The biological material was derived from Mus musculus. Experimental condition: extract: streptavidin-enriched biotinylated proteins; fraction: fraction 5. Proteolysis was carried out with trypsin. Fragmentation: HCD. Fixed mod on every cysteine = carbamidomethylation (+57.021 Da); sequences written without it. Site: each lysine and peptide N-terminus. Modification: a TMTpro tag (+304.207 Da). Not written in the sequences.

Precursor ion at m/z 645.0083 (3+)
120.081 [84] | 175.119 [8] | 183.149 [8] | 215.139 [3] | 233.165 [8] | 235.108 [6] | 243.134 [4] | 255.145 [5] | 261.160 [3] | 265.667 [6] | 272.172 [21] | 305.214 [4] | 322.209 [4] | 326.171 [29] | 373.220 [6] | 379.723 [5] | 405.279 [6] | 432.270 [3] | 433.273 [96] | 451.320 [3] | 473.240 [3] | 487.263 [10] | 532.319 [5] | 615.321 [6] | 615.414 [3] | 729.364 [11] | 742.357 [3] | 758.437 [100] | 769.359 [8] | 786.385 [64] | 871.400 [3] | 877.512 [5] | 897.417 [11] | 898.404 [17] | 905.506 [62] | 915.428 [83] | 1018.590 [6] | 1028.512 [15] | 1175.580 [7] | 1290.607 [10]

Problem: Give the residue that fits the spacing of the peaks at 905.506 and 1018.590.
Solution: A difference of 113.084 is observed; it matches leucine or isoleucine (L/I), residue mass 113.084.

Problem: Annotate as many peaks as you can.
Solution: 175.119: y1, 272.172: y2, 373.220: y3, 487.263: y4, 615.321: y5, 729.364: y6, 786.385: y7, 915.428: y8, 1028.512: y9, 1175.580: y10, 1290.607: y11, 433.273: b1, 758.437: b4, 905.506: b5, 1018.590: b6, 255.145: y2-NH3, 769.359: y7-NH3, 897.417: y8-H2O, 898.404: y8-NH3, 742.357: y13-NH3++, 405.279: a1, 615.414: a3, 877.512: a5, 215.139: internal IE-CO, 233.165: internal FI-CO, 243.134: internal IE, 261.160: internal FI, 326.171: internal PLD, 473.240: internal PLDF, 120.081: imm(F), 305.214: tag ion

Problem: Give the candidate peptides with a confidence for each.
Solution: {"QPLDFIEGNQNTPR": "99%"}

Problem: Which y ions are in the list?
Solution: y1, y2, y3, y4, y5, y6, y7, y8, y9, y10 and y11.

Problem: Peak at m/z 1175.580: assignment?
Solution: At m/z 1175.580: y10, corresponding to the last 10 residues (FIEGNQNTPR), charge 1+.

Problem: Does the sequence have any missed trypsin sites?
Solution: None present.